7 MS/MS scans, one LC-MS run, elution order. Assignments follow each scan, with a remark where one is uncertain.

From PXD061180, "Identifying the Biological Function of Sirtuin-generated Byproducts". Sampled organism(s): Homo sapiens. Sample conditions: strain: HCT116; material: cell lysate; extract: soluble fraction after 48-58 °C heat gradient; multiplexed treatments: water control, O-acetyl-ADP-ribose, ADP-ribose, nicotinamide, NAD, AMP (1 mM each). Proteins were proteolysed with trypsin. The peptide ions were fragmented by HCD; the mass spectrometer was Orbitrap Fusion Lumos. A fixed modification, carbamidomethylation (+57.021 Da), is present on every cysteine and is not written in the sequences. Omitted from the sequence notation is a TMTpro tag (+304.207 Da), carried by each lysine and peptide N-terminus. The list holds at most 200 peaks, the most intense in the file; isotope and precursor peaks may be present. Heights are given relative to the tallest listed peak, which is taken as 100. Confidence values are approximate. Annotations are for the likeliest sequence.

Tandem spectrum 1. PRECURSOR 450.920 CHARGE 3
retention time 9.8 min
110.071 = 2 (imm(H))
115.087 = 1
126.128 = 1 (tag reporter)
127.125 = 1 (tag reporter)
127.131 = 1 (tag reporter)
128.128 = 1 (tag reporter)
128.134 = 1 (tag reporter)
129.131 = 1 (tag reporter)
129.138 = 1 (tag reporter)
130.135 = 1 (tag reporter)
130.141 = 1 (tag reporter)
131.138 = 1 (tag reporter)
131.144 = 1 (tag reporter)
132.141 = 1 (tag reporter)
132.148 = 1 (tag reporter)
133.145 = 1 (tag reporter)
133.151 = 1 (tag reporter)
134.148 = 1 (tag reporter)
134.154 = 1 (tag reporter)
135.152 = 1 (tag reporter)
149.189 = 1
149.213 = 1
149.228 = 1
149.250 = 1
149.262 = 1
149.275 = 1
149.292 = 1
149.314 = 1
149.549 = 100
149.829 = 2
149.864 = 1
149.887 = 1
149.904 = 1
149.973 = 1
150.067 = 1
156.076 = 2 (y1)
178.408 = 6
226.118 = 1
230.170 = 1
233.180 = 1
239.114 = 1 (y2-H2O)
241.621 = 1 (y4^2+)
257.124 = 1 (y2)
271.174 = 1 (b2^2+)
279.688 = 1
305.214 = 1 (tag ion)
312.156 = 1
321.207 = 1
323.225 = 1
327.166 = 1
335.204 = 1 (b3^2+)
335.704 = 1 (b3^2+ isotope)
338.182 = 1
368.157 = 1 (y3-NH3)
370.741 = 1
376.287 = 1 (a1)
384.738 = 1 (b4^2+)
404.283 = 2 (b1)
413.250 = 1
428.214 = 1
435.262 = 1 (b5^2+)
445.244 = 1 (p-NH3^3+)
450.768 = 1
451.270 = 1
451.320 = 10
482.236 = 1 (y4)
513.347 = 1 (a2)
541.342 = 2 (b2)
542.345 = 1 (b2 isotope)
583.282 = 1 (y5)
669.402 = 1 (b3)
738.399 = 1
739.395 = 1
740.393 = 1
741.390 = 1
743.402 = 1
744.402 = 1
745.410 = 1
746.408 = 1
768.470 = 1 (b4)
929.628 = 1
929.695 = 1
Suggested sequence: VHQVTPQTH (confidence 0.90)
Modified residues: only the fixed ones
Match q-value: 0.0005

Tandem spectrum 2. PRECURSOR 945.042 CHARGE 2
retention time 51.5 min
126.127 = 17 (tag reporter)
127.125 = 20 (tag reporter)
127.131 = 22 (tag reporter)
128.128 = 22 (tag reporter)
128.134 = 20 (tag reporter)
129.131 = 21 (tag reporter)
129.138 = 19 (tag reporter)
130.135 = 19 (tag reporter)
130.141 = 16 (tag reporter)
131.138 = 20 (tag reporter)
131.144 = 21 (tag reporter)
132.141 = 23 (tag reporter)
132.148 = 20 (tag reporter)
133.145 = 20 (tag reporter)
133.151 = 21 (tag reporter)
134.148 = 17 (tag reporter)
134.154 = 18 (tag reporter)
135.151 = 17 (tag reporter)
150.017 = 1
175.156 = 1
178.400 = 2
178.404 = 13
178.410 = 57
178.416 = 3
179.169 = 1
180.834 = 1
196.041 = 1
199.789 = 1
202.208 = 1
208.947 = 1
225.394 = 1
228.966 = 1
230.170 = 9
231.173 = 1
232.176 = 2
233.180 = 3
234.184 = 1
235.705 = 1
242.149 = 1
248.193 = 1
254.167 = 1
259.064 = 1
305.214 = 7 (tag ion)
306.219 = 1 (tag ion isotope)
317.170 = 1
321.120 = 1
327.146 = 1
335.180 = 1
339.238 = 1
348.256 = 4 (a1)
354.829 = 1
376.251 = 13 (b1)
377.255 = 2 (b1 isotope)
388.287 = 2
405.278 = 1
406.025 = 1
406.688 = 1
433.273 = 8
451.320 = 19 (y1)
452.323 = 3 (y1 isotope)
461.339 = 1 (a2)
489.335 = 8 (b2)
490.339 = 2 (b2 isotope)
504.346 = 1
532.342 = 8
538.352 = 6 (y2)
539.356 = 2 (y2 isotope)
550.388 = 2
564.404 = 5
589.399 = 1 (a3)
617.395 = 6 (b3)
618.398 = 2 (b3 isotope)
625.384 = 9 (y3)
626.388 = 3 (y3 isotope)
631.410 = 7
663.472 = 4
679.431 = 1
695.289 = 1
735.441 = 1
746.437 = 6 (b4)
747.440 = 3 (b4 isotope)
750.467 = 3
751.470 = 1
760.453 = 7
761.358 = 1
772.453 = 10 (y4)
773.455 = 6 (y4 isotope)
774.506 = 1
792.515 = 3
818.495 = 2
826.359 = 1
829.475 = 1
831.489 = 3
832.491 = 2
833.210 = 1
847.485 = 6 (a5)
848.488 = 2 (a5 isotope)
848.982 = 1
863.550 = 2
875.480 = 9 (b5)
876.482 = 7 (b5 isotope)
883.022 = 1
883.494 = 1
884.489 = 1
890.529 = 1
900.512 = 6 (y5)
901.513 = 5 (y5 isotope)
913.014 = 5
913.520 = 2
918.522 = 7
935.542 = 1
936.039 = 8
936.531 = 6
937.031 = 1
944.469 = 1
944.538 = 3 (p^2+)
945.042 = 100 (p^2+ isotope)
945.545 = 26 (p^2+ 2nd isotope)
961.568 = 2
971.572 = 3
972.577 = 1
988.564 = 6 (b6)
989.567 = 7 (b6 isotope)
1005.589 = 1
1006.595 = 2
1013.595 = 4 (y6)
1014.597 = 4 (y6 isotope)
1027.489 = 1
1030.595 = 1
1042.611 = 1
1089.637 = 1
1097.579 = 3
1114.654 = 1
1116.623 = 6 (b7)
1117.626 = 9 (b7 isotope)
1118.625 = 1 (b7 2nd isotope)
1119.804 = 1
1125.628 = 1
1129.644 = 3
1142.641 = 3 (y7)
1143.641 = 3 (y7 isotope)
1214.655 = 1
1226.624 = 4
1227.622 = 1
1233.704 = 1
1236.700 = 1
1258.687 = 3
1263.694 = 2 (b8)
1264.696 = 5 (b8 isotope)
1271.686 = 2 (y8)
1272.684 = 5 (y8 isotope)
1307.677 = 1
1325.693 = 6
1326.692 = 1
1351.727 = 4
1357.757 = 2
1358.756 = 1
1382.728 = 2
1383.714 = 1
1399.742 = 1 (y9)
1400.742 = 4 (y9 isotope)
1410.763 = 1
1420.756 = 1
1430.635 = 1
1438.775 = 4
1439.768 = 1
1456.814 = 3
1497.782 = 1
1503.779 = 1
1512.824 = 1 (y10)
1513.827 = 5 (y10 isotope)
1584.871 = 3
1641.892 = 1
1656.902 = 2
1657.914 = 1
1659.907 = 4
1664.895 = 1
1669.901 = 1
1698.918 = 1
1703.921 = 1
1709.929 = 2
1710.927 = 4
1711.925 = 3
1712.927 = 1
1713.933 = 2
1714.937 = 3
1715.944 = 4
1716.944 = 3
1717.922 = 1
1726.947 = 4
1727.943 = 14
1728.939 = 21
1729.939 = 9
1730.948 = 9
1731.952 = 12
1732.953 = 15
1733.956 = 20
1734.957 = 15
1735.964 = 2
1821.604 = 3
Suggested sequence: ALQEELQFSSK selected as M+1 (confidence 0.99)
Modified residues: only the fixed ones
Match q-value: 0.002

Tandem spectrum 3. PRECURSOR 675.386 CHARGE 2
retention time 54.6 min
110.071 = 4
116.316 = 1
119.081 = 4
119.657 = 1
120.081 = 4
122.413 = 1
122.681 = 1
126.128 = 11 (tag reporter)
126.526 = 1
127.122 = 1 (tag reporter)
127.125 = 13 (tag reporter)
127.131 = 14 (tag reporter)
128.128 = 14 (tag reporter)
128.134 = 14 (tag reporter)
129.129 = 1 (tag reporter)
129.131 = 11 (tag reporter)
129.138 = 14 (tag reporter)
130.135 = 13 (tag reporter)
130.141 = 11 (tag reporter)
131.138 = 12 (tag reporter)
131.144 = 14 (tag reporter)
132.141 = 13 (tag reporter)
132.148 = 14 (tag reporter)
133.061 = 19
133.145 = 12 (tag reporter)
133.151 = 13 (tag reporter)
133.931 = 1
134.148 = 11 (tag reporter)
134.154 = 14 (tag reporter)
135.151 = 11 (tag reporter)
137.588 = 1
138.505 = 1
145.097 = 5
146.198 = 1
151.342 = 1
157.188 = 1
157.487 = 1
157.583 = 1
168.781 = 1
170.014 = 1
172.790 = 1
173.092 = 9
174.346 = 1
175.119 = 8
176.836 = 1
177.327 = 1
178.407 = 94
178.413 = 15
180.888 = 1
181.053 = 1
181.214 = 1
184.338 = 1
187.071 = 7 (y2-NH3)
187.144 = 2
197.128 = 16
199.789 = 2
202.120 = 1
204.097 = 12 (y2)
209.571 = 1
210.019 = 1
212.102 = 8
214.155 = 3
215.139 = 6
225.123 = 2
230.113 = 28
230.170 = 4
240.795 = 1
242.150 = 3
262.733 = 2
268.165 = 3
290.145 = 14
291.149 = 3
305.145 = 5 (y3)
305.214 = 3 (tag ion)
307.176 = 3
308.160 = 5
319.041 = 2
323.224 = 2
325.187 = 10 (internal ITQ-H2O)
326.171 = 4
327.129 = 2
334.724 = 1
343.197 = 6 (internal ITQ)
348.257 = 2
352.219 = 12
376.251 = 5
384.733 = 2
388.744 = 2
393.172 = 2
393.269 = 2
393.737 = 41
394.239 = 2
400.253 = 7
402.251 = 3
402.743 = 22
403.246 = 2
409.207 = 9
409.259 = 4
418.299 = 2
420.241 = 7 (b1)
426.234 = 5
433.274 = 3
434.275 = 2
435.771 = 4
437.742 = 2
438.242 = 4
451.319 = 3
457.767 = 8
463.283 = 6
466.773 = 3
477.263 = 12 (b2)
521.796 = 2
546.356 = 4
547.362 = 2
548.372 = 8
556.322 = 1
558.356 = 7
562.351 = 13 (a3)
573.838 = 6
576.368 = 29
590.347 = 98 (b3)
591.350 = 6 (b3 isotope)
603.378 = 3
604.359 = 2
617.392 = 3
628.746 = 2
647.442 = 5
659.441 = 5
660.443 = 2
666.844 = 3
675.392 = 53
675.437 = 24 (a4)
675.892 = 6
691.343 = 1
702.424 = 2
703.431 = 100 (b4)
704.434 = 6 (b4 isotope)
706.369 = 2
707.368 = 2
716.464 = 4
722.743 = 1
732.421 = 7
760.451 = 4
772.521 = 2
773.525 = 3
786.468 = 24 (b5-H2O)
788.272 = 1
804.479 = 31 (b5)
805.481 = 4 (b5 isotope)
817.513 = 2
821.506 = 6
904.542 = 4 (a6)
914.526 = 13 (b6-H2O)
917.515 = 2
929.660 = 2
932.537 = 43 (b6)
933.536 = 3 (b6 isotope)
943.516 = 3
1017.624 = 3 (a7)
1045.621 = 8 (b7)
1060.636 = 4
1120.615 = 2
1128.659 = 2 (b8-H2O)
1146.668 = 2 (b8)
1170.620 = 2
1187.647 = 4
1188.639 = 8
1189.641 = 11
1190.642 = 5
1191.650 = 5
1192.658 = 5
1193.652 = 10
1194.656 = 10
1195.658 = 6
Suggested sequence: DGIITQLTAN (confidence 0.99)
Modified residues: only the fixed ones
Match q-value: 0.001

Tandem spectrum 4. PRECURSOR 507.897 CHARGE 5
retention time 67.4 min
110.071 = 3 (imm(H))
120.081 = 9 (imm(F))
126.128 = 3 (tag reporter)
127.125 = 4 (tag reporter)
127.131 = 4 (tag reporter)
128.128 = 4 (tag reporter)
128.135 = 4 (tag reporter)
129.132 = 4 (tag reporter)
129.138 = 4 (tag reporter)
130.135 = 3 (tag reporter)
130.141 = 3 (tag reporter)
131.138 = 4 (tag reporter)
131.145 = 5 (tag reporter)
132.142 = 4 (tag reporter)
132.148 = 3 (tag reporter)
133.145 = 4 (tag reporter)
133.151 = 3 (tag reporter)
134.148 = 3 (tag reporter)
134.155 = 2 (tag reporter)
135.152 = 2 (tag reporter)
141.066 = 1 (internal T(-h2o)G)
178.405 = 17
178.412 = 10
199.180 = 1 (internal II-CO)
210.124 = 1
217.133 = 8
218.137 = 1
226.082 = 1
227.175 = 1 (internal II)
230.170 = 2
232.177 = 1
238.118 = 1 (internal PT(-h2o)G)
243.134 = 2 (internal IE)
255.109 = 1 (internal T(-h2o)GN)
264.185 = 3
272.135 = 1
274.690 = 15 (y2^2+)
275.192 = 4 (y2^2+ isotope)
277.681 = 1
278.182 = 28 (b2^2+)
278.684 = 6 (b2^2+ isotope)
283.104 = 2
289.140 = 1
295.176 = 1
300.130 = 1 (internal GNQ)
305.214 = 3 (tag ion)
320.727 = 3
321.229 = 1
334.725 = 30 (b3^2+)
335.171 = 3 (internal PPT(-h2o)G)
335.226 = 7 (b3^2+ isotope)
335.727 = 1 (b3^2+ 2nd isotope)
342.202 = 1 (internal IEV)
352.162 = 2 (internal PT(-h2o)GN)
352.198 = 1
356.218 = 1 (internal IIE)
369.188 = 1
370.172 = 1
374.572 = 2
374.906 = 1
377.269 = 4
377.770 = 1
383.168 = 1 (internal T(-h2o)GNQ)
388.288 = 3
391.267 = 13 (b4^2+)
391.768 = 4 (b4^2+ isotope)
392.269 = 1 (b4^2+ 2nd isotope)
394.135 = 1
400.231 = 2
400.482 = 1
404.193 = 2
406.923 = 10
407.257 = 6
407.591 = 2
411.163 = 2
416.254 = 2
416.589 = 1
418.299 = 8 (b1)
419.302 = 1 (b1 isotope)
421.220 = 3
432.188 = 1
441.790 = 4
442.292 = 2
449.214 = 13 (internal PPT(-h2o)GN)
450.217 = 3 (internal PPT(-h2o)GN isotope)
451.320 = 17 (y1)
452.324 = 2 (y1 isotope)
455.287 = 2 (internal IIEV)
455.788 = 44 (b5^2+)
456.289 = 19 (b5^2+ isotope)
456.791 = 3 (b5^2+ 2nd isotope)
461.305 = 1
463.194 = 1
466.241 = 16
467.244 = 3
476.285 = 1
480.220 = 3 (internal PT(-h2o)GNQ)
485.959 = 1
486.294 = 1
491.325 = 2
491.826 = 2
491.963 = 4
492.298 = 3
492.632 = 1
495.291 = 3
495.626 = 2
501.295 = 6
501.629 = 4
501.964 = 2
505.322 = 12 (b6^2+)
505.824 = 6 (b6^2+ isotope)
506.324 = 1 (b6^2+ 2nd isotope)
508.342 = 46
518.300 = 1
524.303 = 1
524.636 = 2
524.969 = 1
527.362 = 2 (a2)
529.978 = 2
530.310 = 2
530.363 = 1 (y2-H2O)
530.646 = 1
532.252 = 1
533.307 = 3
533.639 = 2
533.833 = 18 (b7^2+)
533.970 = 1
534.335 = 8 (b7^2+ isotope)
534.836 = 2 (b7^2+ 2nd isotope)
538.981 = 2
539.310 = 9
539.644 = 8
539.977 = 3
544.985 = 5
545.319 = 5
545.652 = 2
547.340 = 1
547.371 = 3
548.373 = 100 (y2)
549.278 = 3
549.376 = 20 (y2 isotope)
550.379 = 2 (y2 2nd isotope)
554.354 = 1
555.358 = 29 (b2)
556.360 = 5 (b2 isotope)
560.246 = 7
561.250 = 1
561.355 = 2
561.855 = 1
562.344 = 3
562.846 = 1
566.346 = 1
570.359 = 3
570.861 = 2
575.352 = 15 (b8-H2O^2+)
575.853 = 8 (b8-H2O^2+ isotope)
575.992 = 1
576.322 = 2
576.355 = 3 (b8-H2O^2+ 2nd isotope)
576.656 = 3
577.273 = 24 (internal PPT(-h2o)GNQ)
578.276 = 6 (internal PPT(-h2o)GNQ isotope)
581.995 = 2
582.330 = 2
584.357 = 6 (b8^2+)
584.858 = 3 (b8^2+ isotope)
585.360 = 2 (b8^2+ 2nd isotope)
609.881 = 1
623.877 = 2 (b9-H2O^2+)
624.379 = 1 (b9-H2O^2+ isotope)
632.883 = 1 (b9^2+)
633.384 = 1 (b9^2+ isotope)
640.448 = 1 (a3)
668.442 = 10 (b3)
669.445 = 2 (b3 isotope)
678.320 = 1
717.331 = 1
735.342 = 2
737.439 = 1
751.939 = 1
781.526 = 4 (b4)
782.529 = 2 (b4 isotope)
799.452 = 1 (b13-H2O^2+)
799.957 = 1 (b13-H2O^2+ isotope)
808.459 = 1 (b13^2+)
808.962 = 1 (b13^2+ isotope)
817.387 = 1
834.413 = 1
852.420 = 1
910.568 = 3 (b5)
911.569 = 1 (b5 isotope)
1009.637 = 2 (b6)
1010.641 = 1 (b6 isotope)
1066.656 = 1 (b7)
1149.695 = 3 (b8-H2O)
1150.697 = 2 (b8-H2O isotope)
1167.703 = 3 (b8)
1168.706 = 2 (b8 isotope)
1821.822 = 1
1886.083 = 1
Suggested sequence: LHIIEVGTPPT(-h2o)GNQPFPK (confidence 0.45); or LHIIEVGT(-h2o)PPTGNQPFPK (confidence 0.35); or anything else (confidence 0.20)

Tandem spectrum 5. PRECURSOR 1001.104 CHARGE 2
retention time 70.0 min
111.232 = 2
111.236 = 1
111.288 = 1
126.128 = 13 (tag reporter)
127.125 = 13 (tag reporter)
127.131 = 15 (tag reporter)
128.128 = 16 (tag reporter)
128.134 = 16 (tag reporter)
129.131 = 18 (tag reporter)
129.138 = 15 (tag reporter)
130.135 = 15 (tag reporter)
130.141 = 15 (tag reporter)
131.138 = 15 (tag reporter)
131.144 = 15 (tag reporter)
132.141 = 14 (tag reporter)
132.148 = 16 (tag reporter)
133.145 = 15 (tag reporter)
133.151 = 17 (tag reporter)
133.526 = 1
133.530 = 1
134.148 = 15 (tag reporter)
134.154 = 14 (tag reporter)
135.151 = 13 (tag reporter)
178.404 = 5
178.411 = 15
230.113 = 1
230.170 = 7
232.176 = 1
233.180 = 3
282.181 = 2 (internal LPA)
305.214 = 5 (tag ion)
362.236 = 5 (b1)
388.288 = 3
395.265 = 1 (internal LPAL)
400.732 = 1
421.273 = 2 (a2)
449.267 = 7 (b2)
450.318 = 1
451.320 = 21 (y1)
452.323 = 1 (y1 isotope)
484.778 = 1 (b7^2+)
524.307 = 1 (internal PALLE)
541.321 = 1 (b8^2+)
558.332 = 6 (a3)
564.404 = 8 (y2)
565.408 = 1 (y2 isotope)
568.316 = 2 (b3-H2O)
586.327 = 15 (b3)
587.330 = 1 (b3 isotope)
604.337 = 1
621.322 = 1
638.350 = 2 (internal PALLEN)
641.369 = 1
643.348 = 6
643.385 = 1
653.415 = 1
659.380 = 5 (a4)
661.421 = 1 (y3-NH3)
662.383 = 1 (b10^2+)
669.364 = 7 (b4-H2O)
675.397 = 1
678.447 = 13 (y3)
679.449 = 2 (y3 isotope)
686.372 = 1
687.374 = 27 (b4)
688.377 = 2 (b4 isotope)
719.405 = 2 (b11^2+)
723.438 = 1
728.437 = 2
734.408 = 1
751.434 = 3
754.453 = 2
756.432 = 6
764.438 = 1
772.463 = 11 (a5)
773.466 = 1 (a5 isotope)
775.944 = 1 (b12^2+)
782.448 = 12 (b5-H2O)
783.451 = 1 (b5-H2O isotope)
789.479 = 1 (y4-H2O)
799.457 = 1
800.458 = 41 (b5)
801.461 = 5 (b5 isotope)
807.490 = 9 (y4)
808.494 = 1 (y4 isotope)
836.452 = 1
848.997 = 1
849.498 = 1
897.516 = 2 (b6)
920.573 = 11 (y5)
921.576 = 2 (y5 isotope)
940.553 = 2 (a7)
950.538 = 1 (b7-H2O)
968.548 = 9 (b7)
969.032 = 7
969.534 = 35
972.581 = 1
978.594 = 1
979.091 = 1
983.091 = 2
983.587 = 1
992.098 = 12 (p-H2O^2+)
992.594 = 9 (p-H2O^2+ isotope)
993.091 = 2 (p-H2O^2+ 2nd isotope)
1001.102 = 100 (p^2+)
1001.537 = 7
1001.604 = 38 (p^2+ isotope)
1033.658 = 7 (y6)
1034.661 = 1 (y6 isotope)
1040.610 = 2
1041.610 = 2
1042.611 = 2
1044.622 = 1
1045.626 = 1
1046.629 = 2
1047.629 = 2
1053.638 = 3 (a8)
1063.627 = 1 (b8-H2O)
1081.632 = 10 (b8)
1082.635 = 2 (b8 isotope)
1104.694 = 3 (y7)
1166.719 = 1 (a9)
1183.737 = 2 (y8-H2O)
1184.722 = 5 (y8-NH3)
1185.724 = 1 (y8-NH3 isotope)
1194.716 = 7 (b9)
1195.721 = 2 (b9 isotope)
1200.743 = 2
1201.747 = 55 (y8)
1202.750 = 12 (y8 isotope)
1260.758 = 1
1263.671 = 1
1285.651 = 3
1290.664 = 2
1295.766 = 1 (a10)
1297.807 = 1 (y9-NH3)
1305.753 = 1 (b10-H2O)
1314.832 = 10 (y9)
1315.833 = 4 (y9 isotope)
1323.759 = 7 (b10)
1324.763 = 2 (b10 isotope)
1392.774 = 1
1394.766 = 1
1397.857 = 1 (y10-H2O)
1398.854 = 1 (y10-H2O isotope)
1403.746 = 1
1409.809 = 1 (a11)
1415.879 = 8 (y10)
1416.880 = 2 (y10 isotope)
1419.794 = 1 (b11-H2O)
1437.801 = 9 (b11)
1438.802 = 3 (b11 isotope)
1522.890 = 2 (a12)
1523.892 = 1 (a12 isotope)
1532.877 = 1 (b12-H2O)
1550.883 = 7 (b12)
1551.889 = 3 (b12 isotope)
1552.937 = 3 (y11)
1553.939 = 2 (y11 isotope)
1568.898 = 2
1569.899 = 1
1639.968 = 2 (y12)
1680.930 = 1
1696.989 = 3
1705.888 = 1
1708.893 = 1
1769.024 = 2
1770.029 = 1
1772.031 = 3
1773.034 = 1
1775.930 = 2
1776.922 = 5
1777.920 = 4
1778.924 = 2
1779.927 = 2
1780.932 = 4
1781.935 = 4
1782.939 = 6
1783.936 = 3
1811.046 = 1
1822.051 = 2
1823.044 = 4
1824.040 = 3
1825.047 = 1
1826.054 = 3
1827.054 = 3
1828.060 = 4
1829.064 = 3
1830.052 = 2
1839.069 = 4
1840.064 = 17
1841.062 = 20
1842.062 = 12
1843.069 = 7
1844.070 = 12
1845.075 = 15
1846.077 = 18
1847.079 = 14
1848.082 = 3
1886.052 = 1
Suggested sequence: GSHTLPALLENLK (confidence 0.99)
Modified residues: only the fixed ones
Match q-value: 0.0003

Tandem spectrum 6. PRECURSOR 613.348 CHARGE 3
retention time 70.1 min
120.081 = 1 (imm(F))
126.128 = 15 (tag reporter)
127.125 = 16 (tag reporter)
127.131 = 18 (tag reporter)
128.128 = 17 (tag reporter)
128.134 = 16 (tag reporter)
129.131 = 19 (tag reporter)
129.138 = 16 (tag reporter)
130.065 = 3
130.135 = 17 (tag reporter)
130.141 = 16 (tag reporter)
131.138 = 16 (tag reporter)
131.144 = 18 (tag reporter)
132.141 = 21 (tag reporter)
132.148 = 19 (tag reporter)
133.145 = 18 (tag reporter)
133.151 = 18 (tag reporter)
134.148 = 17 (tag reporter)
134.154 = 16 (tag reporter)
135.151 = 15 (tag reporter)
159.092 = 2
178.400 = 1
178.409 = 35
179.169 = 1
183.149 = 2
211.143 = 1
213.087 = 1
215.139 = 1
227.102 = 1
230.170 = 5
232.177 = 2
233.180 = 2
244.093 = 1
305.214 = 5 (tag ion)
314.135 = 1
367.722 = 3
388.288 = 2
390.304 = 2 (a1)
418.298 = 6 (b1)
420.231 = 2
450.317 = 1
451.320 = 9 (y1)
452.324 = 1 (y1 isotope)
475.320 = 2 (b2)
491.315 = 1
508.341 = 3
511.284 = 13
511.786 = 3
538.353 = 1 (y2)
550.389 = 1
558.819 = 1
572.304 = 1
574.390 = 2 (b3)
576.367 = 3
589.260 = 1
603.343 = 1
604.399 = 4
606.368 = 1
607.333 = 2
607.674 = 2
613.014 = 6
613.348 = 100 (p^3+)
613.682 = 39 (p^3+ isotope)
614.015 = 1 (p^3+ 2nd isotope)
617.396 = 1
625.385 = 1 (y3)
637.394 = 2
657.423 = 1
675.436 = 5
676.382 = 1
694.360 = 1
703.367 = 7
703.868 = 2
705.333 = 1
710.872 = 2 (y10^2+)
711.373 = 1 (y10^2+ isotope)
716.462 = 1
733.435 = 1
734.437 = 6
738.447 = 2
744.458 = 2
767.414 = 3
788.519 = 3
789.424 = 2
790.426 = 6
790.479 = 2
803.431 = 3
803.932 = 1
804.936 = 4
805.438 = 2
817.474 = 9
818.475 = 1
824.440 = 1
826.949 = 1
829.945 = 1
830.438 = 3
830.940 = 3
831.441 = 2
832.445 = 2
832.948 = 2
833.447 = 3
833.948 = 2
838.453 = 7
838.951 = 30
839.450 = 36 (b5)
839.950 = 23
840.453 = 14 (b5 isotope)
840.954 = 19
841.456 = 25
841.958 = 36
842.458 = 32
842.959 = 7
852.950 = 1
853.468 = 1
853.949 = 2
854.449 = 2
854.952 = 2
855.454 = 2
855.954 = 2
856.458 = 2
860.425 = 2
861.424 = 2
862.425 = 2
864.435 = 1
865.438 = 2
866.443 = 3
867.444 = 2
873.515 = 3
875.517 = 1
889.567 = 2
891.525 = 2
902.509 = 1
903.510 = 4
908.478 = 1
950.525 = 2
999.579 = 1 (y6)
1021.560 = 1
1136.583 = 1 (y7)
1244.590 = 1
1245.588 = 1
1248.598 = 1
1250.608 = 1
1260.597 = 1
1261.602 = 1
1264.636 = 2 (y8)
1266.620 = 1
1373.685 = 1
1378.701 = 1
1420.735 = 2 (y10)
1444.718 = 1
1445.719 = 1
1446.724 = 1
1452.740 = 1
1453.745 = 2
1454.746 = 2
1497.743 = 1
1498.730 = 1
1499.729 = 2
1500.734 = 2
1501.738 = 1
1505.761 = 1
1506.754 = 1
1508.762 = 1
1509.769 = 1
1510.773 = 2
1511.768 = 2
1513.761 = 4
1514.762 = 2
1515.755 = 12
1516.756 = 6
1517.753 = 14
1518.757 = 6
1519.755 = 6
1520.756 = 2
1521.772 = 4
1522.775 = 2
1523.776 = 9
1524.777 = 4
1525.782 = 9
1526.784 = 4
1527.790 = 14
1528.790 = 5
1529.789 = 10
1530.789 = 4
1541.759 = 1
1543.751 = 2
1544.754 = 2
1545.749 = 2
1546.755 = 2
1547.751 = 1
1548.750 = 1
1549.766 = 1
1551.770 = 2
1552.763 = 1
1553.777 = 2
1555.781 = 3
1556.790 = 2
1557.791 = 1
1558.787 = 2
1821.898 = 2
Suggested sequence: LGVQDLFNSSK + a sodium ion in place of a proton (+21.982 Da) (site open) (confidence 0.40); or anything else (confidence 0.60)

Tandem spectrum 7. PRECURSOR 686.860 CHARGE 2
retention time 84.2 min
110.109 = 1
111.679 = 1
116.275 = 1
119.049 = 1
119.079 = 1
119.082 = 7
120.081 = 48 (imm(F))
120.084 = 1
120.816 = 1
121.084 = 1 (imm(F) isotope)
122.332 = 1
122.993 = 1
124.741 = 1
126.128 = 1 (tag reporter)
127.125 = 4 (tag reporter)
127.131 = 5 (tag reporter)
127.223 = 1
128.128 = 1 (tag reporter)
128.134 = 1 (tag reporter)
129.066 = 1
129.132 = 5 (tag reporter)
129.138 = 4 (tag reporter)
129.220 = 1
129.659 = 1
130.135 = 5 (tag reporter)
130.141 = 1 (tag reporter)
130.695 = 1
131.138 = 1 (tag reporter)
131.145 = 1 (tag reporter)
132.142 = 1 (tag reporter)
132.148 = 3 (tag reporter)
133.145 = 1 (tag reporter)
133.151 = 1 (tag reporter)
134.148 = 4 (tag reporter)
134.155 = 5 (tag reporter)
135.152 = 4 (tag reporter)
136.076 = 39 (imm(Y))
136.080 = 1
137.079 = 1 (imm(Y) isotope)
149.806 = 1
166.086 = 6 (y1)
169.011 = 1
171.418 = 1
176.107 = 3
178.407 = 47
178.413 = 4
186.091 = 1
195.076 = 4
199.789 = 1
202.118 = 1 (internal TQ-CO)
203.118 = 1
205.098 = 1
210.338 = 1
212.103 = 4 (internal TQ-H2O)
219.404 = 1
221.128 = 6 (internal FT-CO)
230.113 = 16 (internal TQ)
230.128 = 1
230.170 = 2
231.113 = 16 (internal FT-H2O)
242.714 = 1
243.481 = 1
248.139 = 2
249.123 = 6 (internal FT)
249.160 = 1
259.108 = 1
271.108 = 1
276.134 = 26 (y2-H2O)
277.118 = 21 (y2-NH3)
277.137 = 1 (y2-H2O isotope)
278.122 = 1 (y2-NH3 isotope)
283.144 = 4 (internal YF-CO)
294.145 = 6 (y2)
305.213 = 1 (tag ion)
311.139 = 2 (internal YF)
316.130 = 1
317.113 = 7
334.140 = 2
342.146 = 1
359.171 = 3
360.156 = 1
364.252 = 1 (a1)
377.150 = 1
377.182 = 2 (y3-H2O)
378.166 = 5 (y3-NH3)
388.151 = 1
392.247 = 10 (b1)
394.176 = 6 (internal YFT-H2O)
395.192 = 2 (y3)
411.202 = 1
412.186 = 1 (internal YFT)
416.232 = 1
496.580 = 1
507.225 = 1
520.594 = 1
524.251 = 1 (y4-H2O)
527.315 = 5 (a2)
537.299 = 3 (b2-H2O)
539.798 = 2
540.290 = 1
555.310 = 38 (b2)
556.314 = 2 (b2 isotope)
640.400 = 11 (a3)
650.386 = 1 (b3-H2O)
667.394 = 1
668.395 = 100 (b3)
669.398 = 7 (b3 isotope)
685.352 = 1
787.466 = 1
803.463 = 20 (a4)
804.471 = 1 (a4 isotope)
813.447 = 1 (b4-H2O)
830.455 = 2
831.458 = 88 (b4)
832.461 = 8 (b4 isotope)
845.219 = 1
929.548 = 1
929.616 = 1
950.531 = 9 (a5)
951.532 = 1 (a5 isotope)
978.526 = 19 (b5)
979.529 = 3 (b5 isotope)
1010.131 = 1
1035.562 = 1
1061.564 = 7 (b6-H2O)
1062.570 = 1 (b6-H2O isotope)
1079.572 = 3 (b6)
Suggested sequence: SYLYFTQF (confidence 0.99)
Modified residues: only the fixed ones
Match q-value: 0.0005